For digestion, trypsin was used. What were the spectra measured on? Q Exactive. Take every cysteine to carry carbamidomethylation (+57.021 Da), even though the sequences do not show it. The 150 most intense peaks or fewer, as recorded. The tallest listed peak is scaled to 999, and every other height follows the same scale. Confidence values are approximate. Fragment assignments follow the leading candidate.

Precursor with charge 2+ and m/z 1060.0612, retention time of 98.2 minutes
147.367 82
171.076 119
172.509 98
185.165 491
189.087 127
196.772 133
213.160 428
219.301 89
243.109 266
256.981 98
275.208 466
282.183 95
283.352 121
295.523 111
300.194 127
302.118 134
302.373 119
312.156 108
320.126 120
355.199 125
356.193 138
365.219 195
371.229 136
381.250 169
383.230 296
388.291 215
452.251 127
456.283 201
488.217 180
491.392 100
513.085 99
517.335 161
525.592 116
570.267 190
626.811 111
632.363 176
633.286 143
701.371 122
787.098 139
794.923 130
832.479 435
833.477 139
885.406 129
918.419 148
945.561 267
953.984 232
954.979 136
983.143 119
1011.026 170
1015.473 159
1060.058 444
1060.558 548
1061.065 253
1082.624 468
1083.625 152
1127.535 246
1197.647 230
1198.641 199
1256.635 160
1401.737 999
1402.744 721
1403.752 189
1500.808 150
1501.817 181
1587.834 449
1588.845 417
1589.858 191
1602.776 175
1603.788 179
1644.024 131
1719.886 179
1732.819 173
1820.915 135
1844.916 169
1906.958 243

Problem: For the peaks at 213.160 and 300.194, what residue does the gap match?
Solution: They sit 87.034 apart, and that matches serine (S) (residue mass 87.032).

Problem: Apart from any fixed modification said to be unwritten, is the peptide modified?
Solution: None.

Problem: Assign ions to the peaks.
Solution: 275.208 [y2] | 388.291 [y3] | 517.335 [y4] | 632.363 [y5] | 832.479 [y7] | 945.561 [y8] | 1082.624 [y9] | 1197.647 [y10] | 1401.737 [y12] | 701.371 [y12(2+)] | 1500.808 [y13] | 1587.834 [y14] | 1906.958 [y17] | 953.984 [y17(2+)] | 213.160 [b2] | 300.194 [b3] | 1602.776 [b15] | 1844.916 [b17] | 282.183 [b3-H2O] | 383.230 [b4-H2O] | 185.165 [a2] | 1060.058 [precursor(2+)] | 171.076 [internal ST-H2O] | 189.087 [internal ST] | 302.118 [internal STM-H2O] | 320.126 [internal STM] | 371.229 [internal ELK] | 833.477 [y7 13C] | 1060.558 [precursor(2+) 13C] | 1061.065 [precursor(2+) 13C2] | 1083.625 [y9 13C] | 1198.641 [y10 13C] | 1402.744 [y12 13C] | 1403.752 [y12 13C2] | 1501.817 [y13 13C] | 1588.845 [y14 13C] | 1589.858 [y14 13C2] | 1603.788 [b15 13C]

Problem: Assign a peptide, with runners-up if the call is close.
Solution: VLSTMSVGFDHLSLDELKK (very strong)

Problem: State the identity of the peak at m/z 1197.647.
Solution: The identity of the m/z 1197.647 peak is y10: the last 10 residues (DHLSLDELKK), charge 1+.